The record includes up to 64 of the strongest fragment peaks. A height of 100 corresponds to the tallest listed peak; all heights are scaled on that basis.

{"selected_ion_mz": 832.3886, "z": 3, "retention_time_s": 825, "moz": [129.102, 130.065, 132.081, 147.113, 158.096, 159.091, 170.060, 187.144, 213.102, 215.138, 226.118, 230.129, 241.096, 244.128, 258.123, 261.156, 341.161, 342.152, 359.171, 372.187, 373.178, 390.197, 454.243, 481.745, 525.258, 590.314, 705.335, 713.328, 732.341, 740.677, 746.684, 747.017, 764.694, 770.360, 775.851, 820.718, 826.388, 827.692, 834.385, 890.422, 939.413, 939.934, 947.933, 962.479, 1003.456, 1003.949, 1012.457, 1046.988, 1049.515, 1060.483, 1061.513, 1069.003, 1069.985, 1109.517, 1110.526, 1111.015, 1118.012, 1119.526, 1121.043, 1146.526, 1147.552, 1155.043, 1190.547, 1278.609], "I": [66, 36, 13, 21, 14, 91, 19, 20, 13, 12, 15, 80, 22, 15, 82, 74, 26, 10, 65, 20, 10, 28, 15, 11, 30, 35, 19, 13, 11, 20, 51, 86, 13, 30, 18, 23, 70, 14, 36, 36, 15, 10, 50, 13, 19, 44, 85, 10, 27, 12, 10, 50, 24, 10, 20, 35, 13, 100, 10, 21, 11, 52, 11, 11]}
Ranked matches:
  WATIEDKTSGQNDSKEDTVENK [near certain]
Modifications: none; Molecular formula: C103H163N29O43; Calculated monoisotopic mass: 2494.1460 Da; Precursor error: -0.8 ppm; Bonds covered: 17 of 21; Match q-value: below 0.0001; Source protein: Glycoside hydrolase family 2 sugar binding (Amuc_0290, B2UMS6); Position in protein: 131-152; Protein's organism: Akkermansia muciniphila; Neutral mass: 2494.144 Da; Residues whose order the peaks leave open: K7-T8, G10-D13
Identified fragments:
* 147.113 = y1
* 261.156 = y2
* 390.197 = y3
* 590.314 = y5
* 705.335 = y6
* 834.385 = y7
* 962.479 = y8
* 481.745 = y8 2+
* 1049.515 = y9
* 525.258 = y9 2+
* 732.341 = y13 2+
* 775.851 = y14 2+
* 890.422 = y16 2+
* 947.933 = y17 2+
* 1012.457 = y18 2+
* 1069.003 = y19 2+
* 1119.526 = y20 2+
* 746.684 = y20 3+
* 1155.043 = y21 2+
* 770.360 = y21 3+
* 258.123 = b2
* 359.171 = b3
* 1003.949 = b18 2+
* 1118.012 = b20 2+
* 129.102 = y1-H2O
* 244.128 = y2-NH3
* 372.187 = y3-H2O
* 373.178 = y3-NH3
* 1146.526 = y10-H2O
* 939.413 = y17-NH3 2+
* 1003.456 = y18-H2O 2+
* 1060.483 = y19-NH3 2+
* 1110.526 = y20-H2O 2+
* 1111.015 = y20-NH3 2+
* 341.161 = b3-H2O
* 454.243 = b4-H2O
* 230.129 = a2
* 187.144 = int(TI-CO)
* 215.138 = int(TI)
* 159.091 = W immonium
* 747.017 = y20 3+ iso1

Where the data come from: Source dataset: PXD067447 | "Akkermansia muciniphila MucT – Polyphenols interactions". The sample originates from Akkermansia muciniphila ATCC BAA-835. Digestion of the proteins employed trypsin. The measurements used Orbitrap Exploris 480 as the mass spectrometer and HCD for fragmentation.